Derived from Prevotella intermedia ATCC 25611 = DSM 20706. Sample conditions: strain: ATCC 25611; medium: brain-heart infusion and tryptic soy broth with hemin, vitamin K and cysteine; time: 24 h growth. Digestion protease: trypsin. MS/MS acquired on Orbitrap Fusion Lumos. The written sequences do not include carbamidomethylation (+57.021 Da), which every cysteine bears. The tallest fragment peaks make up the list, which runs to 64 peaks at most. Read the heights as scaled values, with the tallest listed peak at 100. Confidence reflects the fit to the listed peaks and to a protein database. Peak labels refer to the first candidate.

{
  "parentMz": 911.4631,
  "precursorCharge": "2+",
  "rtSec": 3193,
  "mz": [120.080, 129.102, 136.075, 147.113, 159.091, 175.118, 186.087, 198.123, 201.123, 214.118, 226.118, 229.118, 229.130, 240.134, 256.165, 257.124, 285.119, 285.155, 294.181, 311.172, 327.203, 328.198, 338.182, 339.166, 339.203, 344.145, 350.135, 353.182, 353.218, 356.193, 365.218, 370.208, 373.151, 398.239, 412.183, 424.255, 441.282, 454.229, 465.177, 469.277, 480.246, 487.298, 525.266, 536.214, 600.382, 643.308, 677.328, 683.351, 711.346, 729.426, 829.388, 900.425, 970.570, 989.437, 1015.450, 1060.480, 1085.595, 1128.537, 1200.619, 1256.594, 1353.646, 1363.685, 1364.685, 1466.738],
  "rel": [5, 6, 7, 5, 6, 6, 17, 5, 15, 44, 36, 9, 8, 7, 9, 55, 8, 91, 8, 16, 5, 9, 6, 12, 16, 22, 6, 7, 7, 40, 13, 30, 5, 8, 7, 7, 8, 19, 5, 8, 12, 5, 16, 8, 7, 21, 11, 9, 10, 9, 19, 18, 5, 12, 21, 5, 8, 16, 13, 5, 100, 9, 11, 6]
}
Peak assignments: y1 at 147.113 | y2 at 294.181 | y3 at 365.218 | y4 at 480.246 | y5 at 643.308 | y6 at 829.388 | y7 at 900.425 | y8 at 1015.450 | y9 at 1128.537 | y10 at 1256.594 | y11 at 1353.646 | y11^2 at 677.328 | y12 at 1466.738 | b2 at 214.118 | b3 at 285.155 | b4 at 356.193 | b5 at 469.277 | y1-H2O at 129.102 | b4-H2O at 338.182 | b4-NH3 at 339.166 | a4 at 328.198 | a5 at 441.282 | internal NA at 186.087 | internal PQ-CO at 198.123 | internal PQ at 226.118 | internal AAL at 256.165 | internal NAA at 257.124 | internal LPQ at 339.203 | internal YDA at 350.135 | internal AALP at 353.218 | internal NAAL at 370.208 | internal DAW at 373.151 | internal PQID at 454.229 | internal WYD at 465.177 | internal PQIDA at 525.266 | internal DAWY at 536.214 | internal PQIDAW at 711.346 | F immonium at 120.080 | Y immonium at 136.075 | W immonium at 159.091
What it could be:
1) VNAALPQIDAWYDAFK (99%)
Modifications: none
Calculated monoisotopic mass: 1820.9097 Da
Share of listed intensity explained: 77%
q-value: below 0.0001
Measured neutral mass: 1820.912 Da
Order not shown by the fragments: V1-N2
Likely also present: DIDLYDDQIELLQAR, 2+, precursor 910.46. Ions: y1 at 175.118 | b2 at 229.118 | b3 at 344.145 | y4 at 487.298 | y5 at 600.382 | y6 at 729.426 | y8 at 970.570 | y9 at 1085.595 | y10 at 1200.619 | y11 at 1363.685